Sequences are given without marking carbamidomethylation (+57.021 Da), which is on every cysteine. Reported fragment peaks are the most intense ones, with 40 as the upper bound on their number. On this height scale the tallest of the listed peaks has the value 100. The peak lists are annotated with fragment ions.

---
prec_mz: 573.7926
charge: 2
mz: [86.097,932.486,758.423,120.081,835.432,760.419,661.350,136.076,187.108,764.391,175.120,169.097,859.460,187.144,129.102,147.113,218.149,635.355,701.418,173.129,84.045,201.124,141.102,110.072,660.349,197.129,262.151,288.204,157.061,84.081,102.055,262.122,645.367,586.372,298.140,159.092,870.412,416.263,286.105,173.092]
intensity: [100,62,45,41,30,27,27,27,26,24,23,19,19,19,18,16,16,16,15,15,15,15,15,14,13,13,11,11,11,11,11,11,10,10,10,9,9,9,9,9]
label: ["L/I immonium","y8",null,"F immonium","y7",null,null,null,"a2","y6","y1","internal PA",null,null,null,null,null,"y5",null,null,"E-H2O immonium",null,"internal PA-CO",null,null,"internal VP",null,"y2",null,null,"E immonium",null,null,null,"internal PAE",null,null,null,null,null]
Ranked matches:
1) DVPAEFAELR [secure, 99%]
PTMs: none; Formula: C51H79N13O17; Explained intensity: 51%; Cleavages seen: 6 of 9; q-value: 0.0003; Protein's organism: Sordaria macrospora; Precursor neutral mass: 1145.571 Da; Residues the ladder does not order: D1-V2, F6-E8

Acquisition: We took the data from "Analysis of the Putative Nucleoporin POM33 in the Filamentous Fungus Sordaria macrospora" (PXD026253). Species: Sordaria macrospora. Mycelium grown 3 d in liquid BMM; anti-TagRFP-T immunoprecipitation on Protein G Dynabeads; SDS-PAGE, lanes cut into 4 pieces, tryptic in-gel digestion, C18 StageTips; nanoLC C18 94 min gradient, Q Exactive HF, top10 HCD DDA; MaxQuant LFQ. Sample conditions: material: mycelium; medium: biomalt maize medium (BMM), liquid; time: 3 days growth; extract: anti-TagRFP-T pulldown, in-gel tryptic digest. Proteins were subjected to digestion with trypsin. Data acquired on Q Exactive HF. Fragments with a clear isotope pattern were recalculated as singly charged ions.